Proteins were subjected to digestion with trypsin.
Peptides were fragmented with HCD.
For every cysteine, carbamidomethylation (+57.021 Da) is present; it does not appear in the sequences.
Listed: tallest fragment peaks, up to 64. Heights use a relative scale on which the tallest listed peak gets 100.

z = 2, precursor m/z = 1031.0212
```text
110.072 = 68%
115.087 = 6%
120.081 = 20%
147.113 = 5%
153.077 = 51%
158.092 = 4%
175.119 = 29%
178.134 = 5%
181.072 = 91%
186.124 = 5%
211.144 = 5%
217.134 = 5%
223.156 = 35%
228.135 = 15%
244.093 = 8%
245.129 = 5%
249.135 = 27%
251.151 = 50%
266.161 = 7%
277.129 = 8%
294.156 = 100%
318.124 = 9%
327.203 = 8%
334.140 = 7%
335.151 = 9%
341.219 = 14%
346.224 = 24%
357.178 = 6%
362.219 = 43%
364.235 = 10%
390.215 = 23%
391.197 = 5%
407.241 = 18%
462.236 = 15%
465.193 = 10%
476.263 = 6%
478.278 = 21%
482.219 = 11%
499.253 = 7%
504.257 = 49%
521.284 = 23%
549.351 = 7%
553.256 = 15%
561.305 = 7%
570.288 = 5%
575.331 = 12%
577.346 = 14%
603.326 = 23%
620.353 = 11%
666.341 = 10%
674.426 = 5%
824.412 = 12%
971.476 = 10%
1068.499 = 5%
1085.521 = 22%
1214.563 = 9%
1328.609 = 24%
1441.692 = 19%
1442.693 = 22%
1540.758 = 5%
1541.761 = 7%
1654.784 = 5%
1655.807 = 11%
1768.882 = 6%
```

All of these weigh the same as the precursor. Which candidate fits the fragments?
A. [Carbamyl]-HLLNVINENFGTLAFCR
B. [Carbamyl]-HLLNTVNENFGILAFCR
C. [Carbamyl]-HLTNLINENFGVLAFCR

Answer: A

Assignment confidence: very strong, 99%
Marked peaks: imm(H) (110.072), imm(F) (120.081), a1 (153.077), y1-NH3 (158.092), y1 (175.119), b1 (181.072), LN internal (228.135), NE internal (244.093), a2 (266.161), b2 (294.156), y2-NH3 (318.124), LNV internal (327.203), y2 (335.151), LLN internal (341.219), INE internal (357.178), b3 (407.241), y3-NH3 (465.193), y3 (482.219), b4-NH3 (504.257), b4 (521.284), y4 (553.256), b5-NH3 (603.326), b5 (620.353), y5 (666.341), y7 (824.412), y8 (971.476), y9-NH3 (1068.499), y9 (1085.521), y10 (1214.563), y11 (1328.609), y12 (1441.692), y12 13C (1442.693), y13 (1540.758), y13 13C (1541.761)